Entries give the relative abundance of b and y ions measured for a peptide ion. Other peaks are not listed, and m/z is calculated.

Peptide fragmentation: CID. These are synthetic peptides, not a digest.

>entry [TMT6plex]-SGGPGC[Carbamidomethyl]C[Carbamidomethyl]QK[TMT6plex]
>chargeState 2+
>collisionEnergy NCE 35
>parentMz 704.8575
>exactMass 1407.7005
(317.202 | 33) b1,
(374.224 | 30) b2,
(376.276 | 86) y1,
(412.701 | 5) y4++,
(431.245 | 98) b3,
(489.739 | 16) y6++,
(504.334 | 49) y2,
(528.298 | 20) b4,
(546.760 | 48) y8++,
(585.319 | 44) b5,
(664.365 | 84) y3,
(745.350 | 11) b6,
(824.396 | 16) y4,
(881.417 | 39) y5,
(905.381 | 13) b7,
(978.470 | 100) y6,
(1033.439 | 58) b8,
(1035.491 | 41) y7,
(1092.513 | 87) y8

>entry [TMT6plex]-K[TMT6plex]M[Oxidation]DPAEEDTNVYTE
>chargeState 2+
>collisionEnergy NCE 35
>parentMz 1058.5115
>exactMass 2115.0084
(412.171 | 2) y3,
(587.428 | 6) b1,
(625.283 | 1) y5,
(638.336 | 4) b7++,
(695.850 | 31) b8++,
(726.330 | 2) y6,
(734.464 | 2) b2,
(746.374 | 5) b9++,
(803.395 | 68) b10++,
(849.490 | 76) b3,
(852.929 | 100) b11++,
(934.461 | 61) b12++,
(970.400 | 2) y8,
(984.985 | 29) b13++,
(1017.580 | 16) b5,
(1146.623 | 7) b6,
(1267.532 | 33) y11,
(1275.666 | 4) b7,
(1390.693 | 9) b8,
(1491.740 | 2) b9,
(1605.783 | 2) b10,
(1704.851 | 2) b11

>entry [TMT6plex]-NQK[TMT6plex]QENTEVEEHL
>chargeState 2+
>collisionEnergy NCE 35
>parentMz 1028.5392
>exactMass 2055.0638
(344.213 | 1) b1,
(378.182 | 2) y6++,
(398.203 | 2) y3,
(472.272 | 1) b2,
(527.246 | 3) y4,
(600.841 | 3) b6++,
(626.314 | 6) y5,
(651.364 | 2) b7++,
(715.886 | 25) b8++,
(755.357 | 1) y6,
(765.420 | 21) b9++,
(829.530 | 37) b3,
(856.405 | 3) y7,
(894.462 | 100) b11++,
(957.588 | 4) b4,
(962.992 | 82) b12++,
(970.448 | 5) y8,
(1086.631 | 10) b5,
(1099.490 | 2) y9,
(1200.674 | 6) b6,
(1227.549 | 2) y10,
(1301.721 | 4) b7,
(1430.764 | 14) b8,
(1529.832 | 13) b9,
(1658.875 | 8) b10,
(1787.918 | 11) b11

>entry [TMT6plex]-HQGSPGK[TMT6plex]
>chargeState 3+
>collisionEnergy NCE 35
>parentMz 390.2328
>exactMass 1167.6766
(184.118 | 4) b1++,
(248.147 | 100) b2++,
(265.679 | 1) y3++,
(276.658 | 8) b3++,
(309.195 | 6) y4++,
(320.174 | 1) b4++,
(337.705 | 14) y5++,
(367.229 | 62) b1,
(376.276 | 12) y1,
(401.735 | 9) y6++,
(495.288 | 5) b2,
(552.309 | 3) b3,
(617.382 | 2) y4,
(639.341 | 5) b4,
(674.403 | 10) y5,
(793.415 | 1) b6,
(802.462 | 1) y6

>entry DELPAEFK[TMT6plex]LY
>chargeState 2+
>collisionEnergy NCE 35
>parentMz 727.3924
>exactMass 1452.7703
(245.077 | 5) b2,
(295.165 | 3) y2,
(358.161 | 5) b3,
(455.214 | 1) b4,
(464.771 | 1) y5++,
(500.289 | 1) y6++,
(526.251 | 2) b5,
(548.816 | 100) y7++,
(580.313 | 25) b8++,
(605.358 | 25) y8++,
(636.855 | 62) b9++,
(652.423 | 13) y3,
(655.293 | 9) b6,
(799.492 | 12) y4,
(802.362 | 8) b7,
(928.534 | 7) y5,
(999.571 | 3) y6,
(1096.624 | 29) y7,
(1159.620 | 6) b8

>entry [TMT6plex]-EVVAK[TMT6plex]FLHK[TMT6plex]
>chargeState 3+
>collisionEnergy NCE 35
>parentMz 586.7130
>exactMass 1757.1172
(257.171 | 3) y2++,
(313.713 | 6) y3++,
(359.213 | 22) b1,
(376.276 | 100) y1,
(387.247 | 2) y4++,
(458.281 | 18) b2,
(493.326 | 39) b5++,
(513.335 | 60) y2,
(557.350 | 22) b3,
(565.876 | 64) y5++,
(566.860 | 91) b6++,
(601.395 | 21) y6++,
(623.402 | 79) b7++,
(626.419 | 19) y3,
(628.387 | 10) b4,
(650.929 | 29) y7++,
(691.932 | 52) b8++,
(700.463 | 57) y8++,
(773.487 | 20) y4,
(985.645 | 2) b5,
(1132.713 | 1) b6,
(1245.797 | 5) b7

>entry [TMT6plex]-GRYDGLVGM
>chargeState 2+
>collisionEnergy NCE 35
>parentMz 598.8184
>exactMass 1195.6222
(207.080 | 4) y2,
(287.192 | 1) b1,
(306.148 | 3) y3,
(361.195 | 100) b4++,
(389.706 | 12) b5++,
(443.293 | 3) b2,
(446.248 | 32) b6++,
(476.254 | 1) y5,
(495.782 | 54) b7++,
(524.293 | 46) b8++,
(721.383 | 12) b4,
(778.405 | 2) b5,
(891.489 | 15) b6,
(990.557 | 9) b7,
(1047.578 | 3) b8

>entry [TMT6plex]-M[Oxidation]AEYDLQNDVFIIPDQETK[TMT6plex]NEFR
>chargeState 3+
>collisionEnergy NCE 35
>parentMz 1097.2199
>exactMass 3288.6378
(512.293 | 7) y6++,
(576.814 | 7) y7++,
(577.285 | 15) b3,
(640.843 | 37) y8++,
(698.357 | 4) y9++,
(740.349 | 11) b4,
(746.883 | 52) y10++,
(803.425 | 33) y11++,
(855.376 | 33) b5,
(859.967 | 7) y12++,
(922.531 | 4) y5,
(933.502 | 19) y13++,
(968.460 | 19) b6,
(983.036 | 22) y14++,
(1023.578 | 11) y6,
(1040.549 | 26) y15++,
(1161.600 | 4) y17++,
(1210.561 | 4) b8,
(1218.142 | 44) y18++,
(1275.656 | 7) y19++,
(1280.680 | 7) y8,
(1325.588 | 19) b9,
(1357.187 | 15) y20++,
(1395.707 | 7) y9,
(1424.656 | 11) b10,
(1457.227 | 4) y22++,
(1484.736 | 15) b21++,
(1492.759 | 100) y10,
(1558.270 | 7) b22++,
(1571.725 | 7) b11,
(1605.843 | 15) y11,
(1684.809 | 7) b12,
(1718.927 | 7) y12,
(1797.893 | 7) b13,
(1865.996 | 4) y13

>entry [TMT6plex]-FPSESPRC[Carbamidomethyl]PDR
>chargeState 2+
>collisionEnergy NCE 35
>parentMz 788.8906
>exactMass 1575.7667
(377.239 | 13) b1,
(387.199 | 1) y3,
(508.733 | 1) y8++,
(547.229 | 4) y4,
(561.323 | 2) b3,
(600.775 | 8) y10++,
(644.321 | 2) b9++,
(690.366 | 28) b4,
(701.835 | 100) b10++,
(703.330 | 6) y5,
(777.398 | 4) b5,
(874.451 | 1) b6,
(887.415 | 6) y7,
(1030.552 | 3) b7,
(1190.583 | 3) b8,
(1200.543 | 6) y10,
(1402.662 | 67) b10

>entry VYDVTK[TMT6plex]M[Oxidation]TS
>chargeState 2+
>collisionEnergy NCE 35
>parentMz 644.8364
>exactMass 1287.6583
(207.098 | 2) y2,
(263.139 | 11) b2,
(354.133 | 26) y3,
(356.199 | 2) y4++,
(378.166 | 41) b3,
(406.723 | 3) y5++,
(456.257 | 8) y6++,
(468.274 | 9) b6++,
(477.234 | 20) b4,
(513.771 | 29) y7++,
(541.791 | 42) b7++,
(578.282 | 26) b5,
(592.315 | 100) b8++,
(595.302 | 47) y8++,
(711.391 | 35) y4,
(812.439 | 62) y5,
(911.507 | 17) y6,
(935.540 | 75) b6,
(1026.534 | 27) y7,
(1082.575 | 7) b7

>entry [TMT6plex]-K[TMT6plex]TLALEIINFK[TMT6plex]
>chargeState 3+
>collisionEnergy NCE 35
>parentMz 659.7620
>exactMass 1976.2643
(344.742 | 2) b2++,
(376.276 | 11) y1,
(401.284 | 8) b3++,
(436.802 | 14) b4++,
(523.344 | 18) y2,
(557.865 | 100) b6++,
(614.407 | 98) b7++,
(637.387 | 38) y3,
(670.950 | 17) b8++,
(727.971 | 16) b9++,
(750.471 | 24) y4,
(801.560 | 6) b3,
(863.555 | 8) y5,
(872.597 | 2) b4,
(985.681 | 2) b5,
(992.598 | 4) y6,
(1105.682 | 2) y7,
(1114.724 | 4) b6,
(1176.719 | 1) y8,
(1227.808 | 2) b7